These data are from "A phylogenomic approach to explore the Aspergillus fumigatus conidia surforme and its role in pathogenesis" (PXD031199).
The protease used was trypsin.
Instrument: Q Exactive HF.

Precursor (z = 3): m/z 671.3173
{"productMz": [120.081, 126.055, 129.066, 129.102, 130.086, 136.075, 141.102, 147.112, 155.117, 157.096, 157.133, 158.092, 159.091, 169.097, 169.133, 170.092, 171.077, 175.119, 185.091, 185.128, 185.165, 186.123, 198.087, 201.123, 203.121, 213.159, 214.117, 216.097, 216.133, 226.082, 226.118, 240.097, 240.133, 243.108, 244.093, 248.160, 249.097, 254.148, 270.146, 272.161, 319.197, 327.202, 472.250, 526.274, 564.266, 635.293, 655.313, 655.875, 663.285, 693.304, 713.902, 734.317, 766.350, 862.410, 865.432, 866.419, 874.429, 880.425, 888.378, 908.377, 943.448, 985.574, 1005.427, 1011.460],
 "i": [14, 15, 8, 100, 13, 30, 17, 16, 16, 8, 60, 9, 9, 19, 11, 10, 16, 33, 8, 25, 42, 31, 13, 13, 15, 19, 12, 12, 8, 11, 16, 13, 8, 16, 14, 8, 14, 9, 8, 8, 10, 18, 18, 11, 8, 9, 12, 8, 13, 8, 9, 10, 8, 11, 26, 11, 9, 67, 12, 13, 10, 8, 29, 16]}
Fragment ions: y1-18 at 129.102, y1-17 at 130.086, y1 at 147.112, a2 at 157.133, b2 at 185.128, y2-17 at 201.123, b3-18 at 254.148, b3 at 272.161, y5 at 526.274, y6 at 655.313, internal-PQENGH at 663.285, y7-17 at 766.350, y8-18 at 862.410, y8 at 880.425, b8 at 888.378, y9 at 1011.460
Candidates, best first:
* ALSMNENQIMPQENGHAK | probable
Mods: none
Elemental formula: C82H134N26O29S2
Explained intensity: 36%
Bonds covered: 8 of 17
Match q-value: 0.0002
Observed mass: 2010.930 Da
Order not fixed by the main ion series: A1-L2, M4-Q8, P11-Q12, N14-A17